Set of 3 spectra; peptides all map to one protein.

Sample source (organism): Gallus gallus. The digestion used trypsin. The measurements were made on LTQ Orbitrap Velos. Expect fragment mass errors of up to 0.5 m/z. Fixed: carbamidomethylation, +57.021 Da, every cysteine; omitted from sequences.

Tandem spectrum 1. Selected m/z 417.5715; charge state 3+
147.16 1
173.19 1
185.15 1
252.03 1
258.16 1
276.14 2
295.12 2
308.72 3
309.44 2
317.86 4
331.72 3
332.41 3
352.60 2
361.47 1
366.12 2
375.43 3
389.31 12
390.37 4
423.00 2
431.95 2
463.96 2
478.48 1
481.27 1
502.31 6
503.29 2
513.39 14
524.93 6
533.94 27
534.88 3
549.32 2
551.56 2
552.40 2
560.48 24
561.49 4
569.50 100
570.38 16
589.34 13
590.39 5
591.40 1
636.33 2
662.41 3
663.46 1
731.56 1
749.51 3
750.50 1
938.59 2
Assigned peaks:
| m/z | ion |
|---|---|
| 569.50 | y10++ |
| 533.94 | y9++ |
| 560.48 | y10-H2O++ |
| 589.34 | y5 |
| 389.31 | y3 |
| 502.31 | y4 |
| 524.93 | y9-H2O++ |
| 590.39 | y5 isotope |
| 390.37 | y3 isotope |
| 375.43 | b7++ |
| 662.41 | b6 |
| 749.51 | b7 |
| 331.72 | b6++ |
| 431.95 | b8++ |
| 938.59 | y8 |
| 503.29 | y4 isotope |
| 750.50 | b7 isotope |
| 663.46 | b6 isotope |
Candidate: IAKGYESLLEK
P(correct): 0.99

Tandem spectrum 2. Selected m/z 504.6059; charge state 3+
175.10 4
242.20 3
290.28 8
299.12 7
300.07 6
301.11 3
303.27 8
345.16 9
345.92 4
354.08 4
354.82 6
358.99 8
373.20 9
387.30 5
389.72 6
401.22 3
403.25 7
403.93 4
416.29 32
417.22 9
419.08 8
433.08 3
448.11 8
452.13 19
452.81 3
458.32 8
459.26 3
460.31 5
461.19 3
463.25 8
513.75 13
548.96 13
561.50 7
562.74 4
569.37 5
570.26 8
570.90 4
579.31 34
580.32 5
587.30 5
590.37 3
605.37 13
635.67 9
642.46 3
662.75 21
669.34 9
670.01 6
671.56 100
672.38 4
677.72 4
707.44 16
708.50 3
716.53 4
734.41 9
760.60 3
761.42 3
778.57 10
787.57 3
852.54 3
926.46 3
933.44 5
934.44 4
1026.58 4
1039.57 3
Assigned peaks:
| m/z | ion |
|---|---|
| 671.56 | y11++ |
| 579.31 | y4 |
| 416.29 | y3 |
| 707.44 | y5 |
| 513.75 | y8++ |
| 605.37 | b11++ |
| 548.96 | b10++ |
| 778.57 | y6 |
| 417.22 | y3 isotope |
| 635.67 | y10++ |
| 669.34 | b12++ |
| 373.20 | b4 |
| 734.41 | b7 |
| 458.32 | a5 or b9-H2O++ |
| 463.25 | y7++ |
| 303.27 | y2 |
| 403.25 | b8++ |
| 389.72 | y6++ |
| 933.44 | b9 |
| 569.37 | b6-H2O |
| 587.30 | b6 |
| 580.32 | y4 isotope |
| 1026.58 | y8 |
| 175.10 | y1 |
| 242.20 | b3 |
| 708.50 | y5 isotope |
Candidate: AVAMITFAQYLQR
P(correct): 0.99

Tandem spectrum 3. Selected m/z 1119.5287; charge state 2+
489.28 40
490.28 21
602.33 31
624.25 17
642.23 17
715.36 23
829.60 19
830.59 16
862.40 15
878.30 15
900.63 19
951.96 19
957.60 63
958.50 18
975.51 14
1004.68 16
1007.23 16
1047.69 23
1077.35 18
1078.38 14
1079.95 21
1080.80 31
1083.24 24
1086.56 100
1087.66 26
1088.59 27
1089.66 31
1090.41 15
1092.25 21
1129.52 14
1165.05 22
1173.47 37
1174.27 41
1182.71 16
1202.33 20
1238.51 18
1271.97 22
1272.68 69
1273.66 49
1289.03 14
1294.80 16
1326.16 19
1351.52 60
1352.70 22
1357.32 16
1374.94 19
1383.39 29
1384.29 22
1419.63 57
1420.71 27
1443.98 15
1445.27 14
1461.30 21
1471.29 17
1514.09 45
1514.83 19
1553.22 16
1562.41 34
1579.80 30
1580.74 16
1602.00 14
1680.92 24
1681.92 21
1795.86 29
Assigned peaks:
| m/z | ion |
|---|---|
| 1086.56 | y10 |
| 1272.68 | y12 |
| 957.60 | y9 |
| 1419.63 | y13 |
| 1273.66 | y12 isotope |
| 489.28 | y4 |
| 602.33 | y5 |
| 1579.80 | y14 |
| 1420.71 | y13 isotope |
| 1087.66 | y10 isotope |
| 1680.92 | y15 |
| 715.36 | y6 |
| 1681.92 | y15 isotope |
| 829.60 | y7 |
| 900.63 | y8 |
| 958.50 | y9 isotope |
| 642.23 | b6-NH3 |
| 1580.74 | y14 isotope |
Candidate: QSDINTCFGEEGANLIVQSR
P(correct): 0.99

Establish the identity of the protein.
Albumin (ALB, P19121).

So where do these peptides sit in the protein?
AVAMITFAQYLQR (48-60), IAKGYESLLEK (377-387), QSDINTCFGEEGANLIVQSR (589-608).

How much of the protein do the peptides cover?
7% (44 of 615 residues).